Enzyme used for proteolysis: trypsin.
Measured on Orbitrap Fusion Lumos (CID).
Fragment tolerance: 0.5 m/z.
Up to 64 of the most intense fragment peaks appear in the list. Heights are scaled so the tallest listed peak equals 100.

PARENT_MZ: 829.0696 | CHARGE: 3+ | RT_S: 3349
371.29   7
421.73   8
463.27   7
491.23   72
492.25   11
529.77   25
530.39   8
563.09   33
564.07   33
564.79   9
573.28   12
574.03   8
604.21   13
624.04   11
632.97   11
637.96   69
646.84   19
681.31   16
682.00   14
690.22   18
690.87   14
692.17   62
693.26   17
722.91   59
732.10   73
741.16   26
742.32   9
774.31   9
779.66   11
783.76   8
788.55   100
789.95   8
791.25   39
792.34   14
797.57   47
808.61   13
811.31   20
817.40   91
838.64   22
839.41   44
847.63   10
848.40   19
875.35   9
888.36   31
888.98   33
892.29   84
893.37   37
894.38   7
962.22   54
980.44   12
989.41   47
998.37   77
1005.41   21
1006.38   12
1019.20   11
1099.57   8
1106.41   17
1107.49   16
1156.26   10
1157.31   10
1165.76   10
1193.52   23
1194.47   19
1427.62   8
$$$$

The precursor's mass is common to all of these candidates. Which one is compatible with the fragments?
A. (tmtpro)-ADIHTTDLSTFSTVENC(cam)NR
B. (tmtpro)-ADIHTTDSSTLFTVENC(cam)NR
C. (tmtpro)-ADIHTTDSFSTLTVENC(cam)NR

C

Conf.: 0.99
What each peak is: {"371.29": "b4²⁺", "421.73": "b5²⁺", "463.27": "a2", "491.23": "b2", "492.25": "b2 13C", "529.77": "b7²⁺", "563.09": "y4", "573.28": "b8²⁺", "604.21": "b3", "637.96": "b9-H2O²⁺", "646.84": "b9²⁺", "681.31": "b10-H2O²⁺", "690.22": "b10²⁺", "692.17": "y5", "693.26": "y5 13C", "741.16": "b11²⁺ or b4", "774.31": "y6-NH3", "788.55": "b12-H2O²⁺", "791.25": "y6", "792.34": "y6 13C", "797.57": "b12²⁺", "848.40": "b13²⁺", "875.35": "y7-NH3", "888.36": "b14-H2O²⁺", "892.29": "y7", "893.37": "y7 13C", "962.22": "b15²⁺", "998.37": "y17²⁺", "1005.41": "y8", "1006.38": "y8 13C", "1019.20": "b16²⁺", "1106.41": "y9", "1156.26": "b18²⁺", "1193.52": "y10", "1194.47": "y10 13C", "1427.62": "y12"}